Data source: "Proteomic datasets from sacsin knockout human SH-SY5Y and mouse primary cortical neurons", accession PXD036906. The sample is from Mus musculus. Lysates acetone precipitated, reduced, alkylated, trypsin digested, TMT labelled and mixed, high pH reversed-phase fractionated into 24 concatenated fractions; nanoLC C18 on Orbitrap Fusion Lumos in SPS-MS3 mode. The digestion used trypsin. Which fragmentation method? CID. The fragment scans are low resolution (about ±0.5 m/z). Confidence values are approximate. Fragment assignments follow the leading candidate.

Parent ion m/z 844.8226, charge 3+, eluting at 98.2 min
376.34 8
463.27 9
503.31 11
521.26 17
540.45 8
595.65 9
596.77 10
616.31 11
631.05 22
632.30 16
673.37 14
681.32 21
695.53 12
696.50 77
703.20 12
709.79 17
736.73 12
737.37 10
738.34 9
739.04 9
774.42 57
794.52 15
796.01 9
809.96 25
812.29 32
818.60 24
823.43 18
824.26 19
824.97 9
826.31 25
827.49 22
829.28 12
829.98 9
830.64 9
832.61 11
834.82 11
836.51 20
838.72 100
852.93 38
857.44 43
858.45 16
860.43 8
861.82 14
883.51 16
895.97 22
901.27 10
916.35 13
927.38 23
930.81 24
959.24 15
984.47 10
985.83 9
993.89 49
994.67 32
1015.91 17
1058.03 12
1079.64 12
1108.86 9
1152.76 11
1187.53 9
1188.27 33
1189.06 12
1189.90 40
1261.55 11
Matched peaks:
y1 376.34
y2 463.27
b3 503.31
b4 616.31
y4 673.37
b5 703.20
b9^2 709.79
b10^2 774.42
b11^2 838.72
y6 857.44
y6+i 858.45
b13^2 930.81
y13^2 959.24
y14^2 1015.91
y16^2 1108.86
What it could be:
1. (+229.16)-SGEISFPIK(+229.16)EEPSPISK(+229.16) [0.99]
PTMs: a TMT 6/10/11-plex tag on the N-terminus, a TMT 6/10/11-plex tag on K9 and a TMT 6/10/11-plex tag on K17
Molecular formula: C107[13C]12H193N22[15N]3O34
Theoretical neutral mass: 2531.4455 Da
Error: +0.2 ppm
Intensity explained: 29%
Bond coverage: 10 of 16
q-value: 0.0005
From protein: Myocardin-related transcription factor B (Mrtfb, P59759)
Position in protein: 901-917
Protein's organism: Mus musculus
Observed mass: 2531.446 Da
Residues the ladder does not order: G2-E3, F6-K9, P12-S13, P14-I15